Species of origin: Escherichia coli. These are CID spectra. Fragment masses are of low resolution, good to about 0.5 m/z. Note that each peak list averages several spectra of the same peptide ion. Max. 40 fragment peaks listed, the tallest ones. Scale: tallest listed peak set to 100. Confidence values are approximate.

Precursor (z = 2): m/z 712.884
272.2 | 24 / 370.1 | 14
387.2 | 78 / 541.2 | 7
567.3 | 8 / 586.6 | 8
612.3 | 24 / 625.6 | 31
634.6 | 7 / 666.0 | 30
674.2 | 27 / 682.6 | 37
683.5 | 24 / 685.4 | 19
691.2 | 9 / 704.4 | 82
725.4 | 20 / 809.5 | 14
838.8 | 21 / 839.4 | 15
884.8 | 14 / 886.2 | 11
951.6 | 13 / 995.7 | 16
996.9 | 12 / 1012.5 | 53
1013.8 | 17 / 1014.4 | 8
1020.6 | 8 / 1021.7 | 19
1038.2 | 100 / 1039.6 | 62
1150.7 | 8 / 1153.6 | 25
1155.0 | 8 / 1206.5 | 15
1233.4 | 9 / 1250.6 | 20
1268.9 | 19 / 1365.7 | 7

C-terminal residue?
R, that is, arginine.

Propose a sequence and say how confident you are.
RDDSILLAQHTR
ID confidence: 99%

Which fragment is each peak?
272.2 [b_2] | 370.1 [b_3-NH3] | 387.2 [b_3] | 541.2 [y_4] | 612.3 [y_5] | 725.4 [y_6] | 951.6 [y_8] | 1012.5 [b_9] | 1020.6 [y_9-H2O] | 1153.6 [y_10] | 1250.6 [b_11]

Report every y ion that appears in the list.
y4, y5, y6, y8 and y10.

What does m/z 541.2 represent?
The signal at m/z 541.2 corresponds to y_4, namely the last 4 residues (QHTR), charge 1+.

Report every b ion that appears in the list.
b2, b3, b9 and b11.

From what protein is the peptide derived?
NAD-capped RNA hydrolase NudC (nudC, P32664), residues 137 to 148.